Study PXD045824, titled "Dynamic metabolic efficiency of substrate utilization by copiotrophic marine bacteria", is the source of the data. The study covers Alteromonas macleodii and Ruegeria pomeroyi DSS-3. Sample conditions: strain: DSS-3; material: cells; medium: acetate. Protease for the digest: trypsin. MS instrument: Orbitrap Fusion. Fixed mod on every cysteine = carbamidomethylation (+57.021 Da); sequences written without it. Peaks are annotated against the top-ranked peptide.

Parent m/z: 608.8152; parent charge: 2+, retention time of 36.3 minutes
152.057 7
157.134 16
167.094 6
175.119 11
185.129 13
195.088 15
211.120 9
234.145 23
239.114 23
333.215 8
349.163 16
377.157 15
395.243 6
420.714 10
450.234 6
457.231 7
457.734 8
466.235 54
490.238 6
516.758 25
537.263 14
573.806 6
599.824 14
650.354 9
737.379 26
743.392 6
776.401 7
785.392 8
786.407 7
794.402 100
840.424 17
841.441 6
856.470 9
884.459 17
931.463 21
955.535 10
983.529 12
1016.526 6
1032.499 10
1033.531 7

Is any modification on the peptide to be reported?
The answer is no.

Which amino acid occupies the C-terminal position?
The residue is arginine (R).

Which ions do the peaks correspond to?
| m/z | ion |
|---|---|
| 175.12 | y1 +R |
| 450.23 | y4 +SST |
| 537.26 | y5 +S |
| 650.35 | y6 +I |
| 737.38 | y7 +S |
| 794.40 | y8 +G |
| 931.46 | y9 +H |
| 466.24 | y9(2+) |
| 1032.50 | y10 +T |
| 516.76 | y10(2+) |
| 185.13 | b2 +AL |
| 457.23 | y9-H2O(2+) |
| 157.13 | a2 |
| 167.09 | internal-HG-CO |
| 195.09 | internal-HG |
| 211.12 | internal-TH-CO |
| 239.11 | internal-TH |
| 457.73 | y9-H2O(2+) M+1 |

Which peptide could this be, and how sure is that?
ALTHGSISSSTR
P(correct): 0.99
Runners-up: -